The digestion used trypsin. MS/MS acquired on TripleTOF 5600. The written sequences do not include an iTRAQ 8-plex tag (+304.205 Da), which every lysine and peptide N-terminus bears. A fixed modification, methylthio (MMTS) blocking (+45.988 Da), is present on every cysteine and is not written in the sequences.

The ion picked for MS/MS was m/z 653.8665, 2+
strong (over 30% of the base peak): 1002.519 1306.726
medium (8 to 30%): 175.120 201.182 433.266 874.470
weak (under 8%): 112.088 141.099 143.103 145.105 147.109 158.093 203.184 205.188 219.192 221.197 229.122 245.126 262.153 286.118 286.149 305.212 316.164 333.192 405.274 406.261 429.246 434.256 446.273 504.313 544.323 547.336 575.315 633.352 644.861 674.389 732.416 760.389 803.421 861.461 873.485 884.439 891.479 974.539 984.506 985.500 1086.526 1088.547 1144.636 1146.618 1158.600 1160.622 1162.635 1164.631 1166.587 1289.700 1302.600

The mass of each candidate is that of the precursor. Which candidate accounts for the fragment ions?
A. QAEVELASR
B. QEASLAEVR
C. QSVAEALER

Answer A: QAEVELASR. Matched b and y ion counts: 14 for A, 5 for B and 3 for C.

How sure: confident, 99%
Assigned peaks: 175.120 is y_1, 262.153 is y_2, 333.192 is y_3, 446.273 is y_4, 575.315 is y_5, 674.389 is y_6, 803.421 is y_7, 874.470 is y_8, 433.266 is b_1, 504.313 is b_2, 633.352 is b_3, 732.416 is b_4, 861.461 is b_5, 974.539 is b_6, 158.093 is y_1-NH3, 245.126 is y_2-NH3, 316.164 is y_3-NH3, 429.246 is y_4-NH3, 405.274 is a_1, 644.861 is precursor-H2O++, 1306.726 is precursor, 112.088 is imm. R-NH3, 305.212 is tag ion